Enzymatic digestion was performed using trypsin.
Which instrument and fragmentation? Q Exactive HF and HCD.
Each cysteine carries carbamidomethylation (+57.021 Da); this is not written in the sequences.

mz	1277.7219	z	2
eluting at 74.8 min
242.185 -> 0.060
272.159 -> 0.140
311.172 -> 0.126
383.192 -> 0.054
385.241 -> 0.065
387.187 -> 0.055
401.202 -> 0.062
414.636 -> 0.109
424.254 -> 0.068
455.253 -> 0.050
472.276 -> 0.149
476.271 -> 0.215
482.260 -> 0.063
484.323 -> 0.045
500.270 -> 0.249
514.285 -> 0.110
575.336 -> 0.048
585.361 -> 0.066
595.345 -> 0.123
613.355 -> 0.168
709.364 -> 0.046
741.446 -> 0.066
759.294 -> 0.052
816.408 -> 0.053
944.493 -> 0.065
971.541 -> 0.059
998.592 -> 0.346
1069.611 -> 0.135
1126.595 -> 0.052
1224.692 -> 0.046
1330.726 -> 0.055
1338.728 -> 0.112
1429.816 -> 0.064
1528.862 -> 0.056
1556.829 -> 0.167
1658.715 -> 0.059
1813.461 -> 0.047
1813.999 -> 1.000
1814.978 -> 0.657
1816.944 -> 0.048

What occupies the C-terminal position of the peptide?
Lysine, symbol K.

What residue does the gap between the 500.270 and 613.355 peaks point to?
For a gap of 113.085, the match is leucine or isoleucine (L/I), with residue mass 113.084.

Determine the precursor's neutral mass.
Neutral mass: 2553.429 Da; formula: (m/z − 1.00728) × 2.

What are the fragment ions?
476.271	y4
575.336	y5
998.592	y9
1069.611	y10
1330.726	y12
1429.816	y13
1528.862	y14
1813.999	y17
971.541	y18++
387.187	b4
500.270	b5
613.355	b6
741.446	b7
1224.692	b12
1338.728	b13
1556.829	b15
482.260	b5-H2O
595.345	b6-H2O
472.276	a5
585.361	a6
242.185	internal LK
272.159	internal TGL
311.172	internal PVN
385.241	internal TGLL
401.202	internal ETGL
424.254	internal PVNL

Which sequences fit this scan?
VETGLLKPGMVVNFAPVNLVTEVK (0.99)